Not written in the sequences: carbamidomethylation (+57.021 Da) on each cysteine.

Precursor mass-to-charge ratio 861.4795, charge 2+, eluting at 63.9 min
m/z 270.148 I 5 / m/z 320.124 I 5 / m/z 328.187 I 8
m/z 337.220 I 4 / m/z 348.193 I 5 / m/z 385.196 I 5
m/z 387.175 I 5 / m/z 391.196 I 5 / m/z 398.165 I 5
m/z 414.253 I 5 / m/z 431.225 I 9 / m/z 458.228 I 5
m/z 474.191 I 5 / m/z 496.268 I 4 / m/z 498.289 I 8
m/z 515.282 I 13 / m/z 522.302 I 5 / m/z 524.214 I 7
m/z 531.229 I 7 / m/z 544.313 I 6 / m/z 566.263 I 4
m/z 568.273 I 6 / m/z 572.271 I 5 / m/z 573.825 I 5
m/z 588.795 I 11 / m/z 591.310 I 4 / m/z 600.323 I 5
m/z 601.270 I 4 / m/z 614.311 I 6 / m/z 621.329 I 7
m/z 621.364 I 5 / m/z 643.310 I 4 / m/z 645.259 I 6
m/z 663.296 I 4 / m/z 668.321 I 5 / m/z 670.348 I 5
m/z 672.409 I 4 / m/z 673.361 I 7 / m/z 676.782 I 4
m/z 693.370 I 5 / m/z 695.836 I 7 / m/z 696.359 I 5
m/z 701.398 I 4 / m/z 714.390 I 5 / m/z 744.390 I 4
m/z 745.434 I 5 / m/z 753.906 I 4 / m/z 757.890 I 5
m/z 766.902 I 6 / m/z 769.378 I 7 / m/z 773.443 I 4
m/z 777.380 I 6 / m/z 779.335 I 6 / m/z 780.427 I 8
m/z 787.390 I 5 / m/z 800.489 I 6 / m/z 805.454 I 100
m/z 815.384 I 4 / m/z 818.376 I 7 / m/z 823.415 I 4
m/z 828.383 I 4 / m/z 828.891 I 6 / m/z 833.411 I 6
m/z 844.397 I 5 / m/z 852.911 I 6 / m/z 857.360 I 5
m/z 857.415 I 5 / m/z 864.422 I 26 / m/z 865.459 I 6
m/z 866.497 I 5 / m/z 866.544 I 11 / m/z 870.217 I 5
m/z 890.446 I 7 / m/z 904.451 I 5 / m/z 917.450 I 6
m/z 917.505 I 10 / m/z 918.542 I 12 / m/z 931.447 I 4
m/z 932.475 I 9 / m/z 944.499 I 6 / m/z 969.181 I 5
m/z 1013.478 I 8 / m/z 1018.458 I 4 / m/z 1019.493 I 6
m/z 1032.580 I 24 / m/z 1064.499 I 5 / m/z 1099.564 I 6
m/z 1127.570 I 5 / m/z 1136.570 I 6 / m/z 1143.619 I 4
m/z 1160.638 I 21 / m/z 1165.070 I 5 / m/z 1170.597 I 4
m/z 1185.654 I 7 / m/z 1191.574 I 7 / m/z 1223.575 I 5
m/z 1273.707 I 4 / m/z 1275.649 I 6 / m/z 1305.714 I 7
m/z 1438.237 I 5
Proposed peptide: FLSTLQNIPSVSLFR, probability 99%
PTMs: none
Elemental formula: C80H128N20O22
Explained intensity: 29%
Backbone bonds with an ion: 7 of 14
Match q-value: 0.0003
Neutral mass: 1720.944 Da
Order taken from the database: F1-S3, T4-L5, P9-S10, S12-R15
Assignments: 348.193 = b3; 431.225 = b4-H2O; 522.302 = y4; 544.313 = b5-H2O; 621.364 = y5; 787.390 = b7-NH3; 805.454 = y7; 917.505 = b8; 918.542 = y8; 1032.580 = y9; 1143.619 = y10-NH3; 1160.638 = y10

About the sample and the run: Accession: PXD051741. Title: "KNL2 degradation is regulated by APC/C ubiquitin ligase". The biological source of the sample is Arabidopsis thaliana. Protein cleavage by trypsin. MS instrument: maXis.